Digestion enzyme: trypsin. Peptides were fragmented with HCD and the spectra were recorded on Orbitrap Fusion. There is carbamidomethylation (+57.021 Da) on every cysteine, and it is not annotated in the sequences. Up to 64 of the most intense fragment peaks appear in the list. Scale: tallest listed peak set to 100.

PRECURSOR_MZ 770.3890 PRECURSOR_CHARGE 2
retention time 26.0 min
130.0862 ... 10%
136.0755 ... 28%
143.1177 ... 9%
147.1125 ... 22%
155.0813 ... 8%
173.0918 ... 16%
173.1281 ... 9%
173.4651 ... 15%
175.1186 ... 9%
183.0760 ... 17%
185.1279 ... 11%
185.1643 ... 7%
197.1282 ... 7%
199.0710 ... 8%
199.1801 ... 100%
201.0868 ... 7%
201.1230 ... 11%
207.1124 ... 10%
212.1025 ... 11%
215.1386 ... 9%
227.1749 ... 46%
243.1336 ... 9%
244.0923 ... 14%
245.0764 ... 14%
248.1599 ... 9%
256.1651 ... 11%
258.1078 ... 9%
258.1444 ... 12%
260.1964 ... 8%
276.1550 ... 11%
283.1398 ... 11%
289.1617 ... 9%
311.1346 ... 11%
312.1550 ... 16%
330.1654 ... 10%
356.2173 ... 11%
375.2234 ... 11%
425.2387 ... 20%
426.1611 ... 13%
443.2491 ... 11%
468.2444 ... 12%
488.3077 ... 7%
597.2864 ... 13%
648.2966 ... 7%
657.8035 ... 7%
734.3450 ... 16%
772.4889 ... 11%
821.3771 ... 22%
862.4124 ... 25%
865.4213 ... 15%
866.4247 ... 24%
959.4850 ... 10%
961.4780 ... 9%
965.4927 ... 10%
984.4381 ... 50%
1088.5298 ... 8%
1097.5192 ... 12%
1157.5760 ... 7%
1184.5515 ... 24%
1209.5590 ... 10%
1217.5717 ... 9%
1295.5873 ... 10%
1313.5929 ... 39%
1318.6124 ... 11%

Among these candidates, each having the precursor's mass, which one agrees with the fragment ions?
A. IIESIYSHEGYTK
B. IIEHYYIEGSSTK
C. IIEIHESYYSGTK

Answer: A
Ion types: b and y; matched: 13 for A, 6 for B and 6 for C.

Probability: 0.99
Fragment annotation: 130.0862 (y1-NH3) | 136.0755 (imm. Y) | 147.1125 (y1) | 173.1281 (int. SI-CO) | 199.1801 (a2) | 201.1230 (int. SI) | 215.1386 (int. IE-CO) | 227.1749 (b2) | 243.1336 (int. IE) | 248.1599 (y2) | 312.1550 (int. IES-H2O) | 330.1654 (int. IES) | 356.2173 (b3) | 425.2387 (b4-H2O) | 443.2491 (b4) | 468.2444 (y4) | 597.2864 (y5) | 648.2966 (y11-H2O++) | 734.3450 (y6) | 821.3771 (y7) | 984.4381 (y8) | 1097.5192 (y9) | 1184.5515 (y10) | 1295.5873 (y11-H2O) | 1313.5929 (y11)